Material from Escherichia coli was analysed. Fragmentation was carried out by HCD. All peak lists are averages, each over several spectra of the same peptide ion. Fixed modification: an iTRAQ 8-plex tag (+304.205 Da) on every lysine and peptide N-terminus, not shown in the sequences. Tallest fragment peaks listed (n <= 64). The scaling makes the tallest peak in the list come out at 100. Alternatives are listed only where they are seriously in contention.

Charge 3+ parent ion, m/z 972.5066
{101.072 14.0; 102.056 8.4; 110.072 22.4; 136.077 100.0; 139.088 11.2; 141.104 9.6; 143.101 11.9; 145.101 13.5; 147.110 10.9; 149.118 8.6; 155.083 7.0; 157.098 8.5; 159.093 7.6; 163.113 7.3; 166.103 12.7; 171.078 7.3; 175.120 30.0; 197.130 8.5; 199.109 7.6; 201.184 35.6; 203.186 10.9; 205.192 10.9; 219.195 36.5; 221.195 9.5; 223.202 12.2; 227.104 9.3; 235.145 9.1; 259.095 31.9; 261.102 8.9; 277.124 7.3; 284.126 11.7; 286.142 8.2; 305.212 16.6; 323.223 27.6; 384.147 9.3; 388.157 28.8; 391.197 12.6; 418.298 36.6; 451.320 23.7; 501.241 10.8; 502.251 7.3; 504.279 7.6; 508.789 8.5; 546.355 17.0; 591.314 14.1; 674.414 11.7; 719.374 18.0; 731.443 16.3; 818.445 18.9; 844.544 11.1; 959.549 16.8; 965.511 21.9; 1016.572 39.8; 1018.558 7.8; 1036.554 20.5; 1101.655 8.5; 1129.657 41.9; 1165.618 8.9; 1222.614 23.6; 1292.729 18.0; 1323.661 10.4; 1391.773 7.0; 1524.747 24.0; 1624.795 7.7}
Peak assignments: imm. Y 136.077, b8 1129.657, b7 1016.572, b1 418.298, y1 175.120, y15 1524.747, y11 1222.614, y8 965.511, y9 1036.554, y7 818.445, y6 719.374, b9 1292.729, b2 546.355, b6 959.549, tag ion 305.212, b4 731.443, y5 591.314, imm. Q 101.072, y3 391.197, b3 674.414, y12 1323.661, int VG 157.098, a8 1101.655, imm. E 102.056, int GID 286.142, y9-H2O 1018.558, y4 504.279, b10 1391.773
First choice: IQQGIDGLYVGGSTGEAFVQSLSER
Confidence: confident, 99%
Mods: only the fixed ones
Elemental formula: C120[13C]7H203N34[15N]O43
Theoretical neutral mass: 2914.4979 Da
Cleavages seen: 19 of 24
Residues whose order the peaks leave open: I5-D6, G11-S13, G15-E16, S23-E24